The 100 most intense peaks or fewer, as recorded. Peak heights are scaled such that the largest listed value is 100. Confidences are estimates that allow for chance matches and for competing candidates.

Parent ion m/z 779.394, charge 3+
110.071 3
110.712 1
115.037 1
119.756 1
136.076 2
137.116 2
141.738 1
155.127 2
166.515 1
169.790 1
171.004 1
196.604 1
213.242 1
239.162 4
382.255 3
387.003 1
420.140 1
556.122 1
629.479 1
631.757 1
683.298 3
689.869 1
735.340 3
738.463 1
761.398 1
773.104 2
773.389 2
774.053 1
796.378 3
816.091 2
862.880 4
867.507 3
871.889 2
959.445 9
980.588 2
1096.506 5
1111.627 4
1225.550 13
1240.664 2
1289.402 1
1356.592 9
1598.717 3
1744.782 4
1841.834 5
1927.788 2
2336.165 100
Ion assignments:
155.127,y1 +K(+8)
382.255,y3 +NL
738.463,y7
867.507,y8 +E
980.588,y9 +I
1111.627,y10 +M
1240.664,y11 +E
683.298,b6
796.378,b7 +L
959.445,b8 +Y
1096.506,b9 +H
1225.550,b10 +E
1356.592,b11 +M
735.340,b12^2 +I
1598.717,b13 +E
871.889,b15^2 +SG
1841.834,b16 +V
137.116,y1-18
862.880,b15-18^2
773.389,prec-18^3
2336.165,prec
110.071,immonium H
136.076,immonium Y
Rank 1: TR(+10)EGNDLYHEMIESGVINLK(+8) [0.99]
Elemental formula: C87[13C]12H160N22[15N]6O34S; Calculated mass: 2335.1597 Da; Intensity explained: 85%; Bond coverage: 12 of 19; Source protein: ATP synthase F(1) complex subunit beta, mitochondrial (ATP5F1B, P06576); Residues: 240-259; Residues whose order the peaks leave open: T1-D6, S14-G15, N18-L19

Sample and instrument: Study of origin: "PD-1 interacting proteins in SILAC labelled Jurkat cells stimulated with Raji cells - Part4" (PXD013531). Taxonomy: Homo sapiens. Sample conditions: strain: Jurkat T cells with heavy-labelled Raji B cells; material: PD-1-OST affinity-purified complexes from cell lysate; extract: Strep-Tactin affinity purification. Digestion enzyme: trypsin. The mass spectrometer used for acquisition was Orbitrap Fusion Lumos. The software merged each recognised isotope cluster into one peak at charge 1.